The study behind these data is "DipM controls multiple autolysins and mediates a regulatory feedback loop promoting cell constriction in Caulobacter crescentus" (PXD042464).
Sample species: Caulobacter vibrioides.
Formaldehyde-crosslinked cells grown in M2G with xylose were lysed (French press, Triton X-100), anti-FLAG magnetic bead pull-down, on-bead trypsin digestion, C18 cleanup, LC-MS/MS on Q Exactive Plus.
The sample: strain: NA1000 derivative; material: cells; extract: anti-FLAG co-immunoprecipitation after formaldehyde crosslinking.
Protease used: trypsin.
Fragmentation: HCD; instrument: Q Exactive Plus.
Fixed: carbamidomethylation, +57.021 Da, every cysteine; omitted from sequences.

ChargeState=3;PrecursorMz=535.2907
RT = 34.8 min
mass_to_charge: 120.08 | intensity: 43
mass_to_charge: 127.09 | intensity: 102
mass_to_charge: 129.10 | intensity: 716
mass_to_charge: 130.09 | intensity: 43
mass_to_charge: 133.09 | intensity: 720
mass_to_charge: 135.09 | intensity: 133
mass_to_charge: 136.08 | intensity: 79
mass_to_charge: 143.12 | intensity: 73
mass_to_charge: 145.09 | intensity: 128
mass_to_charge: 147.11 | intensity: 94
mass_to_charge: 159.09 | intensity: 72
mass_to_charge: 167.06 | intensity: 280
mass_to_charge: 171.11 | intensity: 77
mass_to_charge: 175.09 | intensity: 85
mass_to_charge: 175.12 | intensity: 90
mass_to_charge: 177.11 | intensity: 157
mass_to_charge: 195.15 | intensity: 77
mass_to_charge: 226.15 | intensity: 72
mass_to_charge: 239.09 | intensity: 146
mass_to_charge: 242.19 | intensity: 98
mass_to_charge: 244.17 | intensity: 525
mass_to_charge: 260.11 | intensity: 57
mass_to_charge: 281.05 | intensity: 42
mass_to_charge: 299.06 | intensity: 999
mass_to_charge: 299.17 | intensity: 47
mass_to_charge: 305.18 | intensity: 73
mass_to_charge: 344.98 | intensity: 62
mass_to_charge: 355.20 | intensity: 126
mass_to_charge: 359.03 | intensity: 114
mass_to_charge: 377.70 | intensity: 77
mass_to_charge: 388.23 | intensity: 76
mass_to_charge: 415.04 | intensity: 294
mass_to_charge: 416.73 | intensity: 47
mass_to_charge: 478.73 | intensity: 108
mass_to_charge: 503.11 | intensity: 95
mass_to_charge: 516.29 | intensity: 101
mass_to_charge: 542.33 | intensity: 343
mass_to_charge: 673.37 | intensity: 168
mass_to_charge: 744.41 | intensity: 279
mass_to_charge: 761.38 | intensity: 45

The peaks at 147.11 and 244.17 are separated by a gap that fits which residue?
Spacing 97.06 -> proline (P), residue mass 97.05.

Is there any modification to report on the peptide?
Yes, list oxidation on M6.

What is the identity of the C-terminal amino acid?
It is lysine (K).

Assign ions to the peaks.
147.11 (y1 +K), 244.17 (y2 +P), 542.33 (y5 +GLQ), 673.37 (y6 +M), 744.41 (y7 +A), 242.19 (b2 +LK), 761.38 (b7), 129.10 (y1-18), 130.09 (y1-17), 226.15 (y2-18), 355.20 (y3-17), 299.17 (int(GLQ))

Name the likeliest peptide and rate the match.
LKLSDM[Oxidation]GVAMGLQPK (confidence 99%)